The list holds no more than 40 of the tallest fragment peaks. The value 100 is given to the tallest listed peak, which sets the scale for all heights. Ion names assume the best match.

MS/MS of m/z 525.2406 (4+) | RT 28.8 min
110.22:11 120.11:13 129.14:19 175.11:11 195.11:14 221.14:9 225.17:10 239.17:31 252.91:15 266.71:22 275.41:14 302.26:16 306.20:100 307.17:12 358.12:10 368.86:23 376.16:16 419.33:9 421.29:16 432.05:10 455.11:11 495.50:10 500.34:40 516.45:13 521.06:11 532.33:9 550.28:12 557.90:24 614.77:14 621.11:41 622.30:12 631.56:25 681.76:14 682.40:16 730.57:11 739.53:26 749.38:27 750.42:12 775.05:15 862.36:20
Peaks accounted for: -
Candidates, best first: unknown
Neutral mass: 2096.933 Da

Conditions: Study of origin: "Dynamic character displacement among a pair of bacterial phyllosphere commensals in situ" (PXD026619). Species listed for the study: Rhizobium sp. Leaf68 and Sphingomonas sp. Leaf257. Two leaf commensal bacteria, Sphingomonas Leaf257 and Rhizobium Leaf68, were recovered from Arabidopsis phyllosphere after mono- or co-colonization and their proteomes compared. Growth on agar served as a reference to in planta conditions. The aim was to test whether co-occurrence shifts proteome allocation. The protease here was trypsin. Acquisition: HCD on Orbitrap Fusion. Fragment m/z values are accurate only to about 0.5.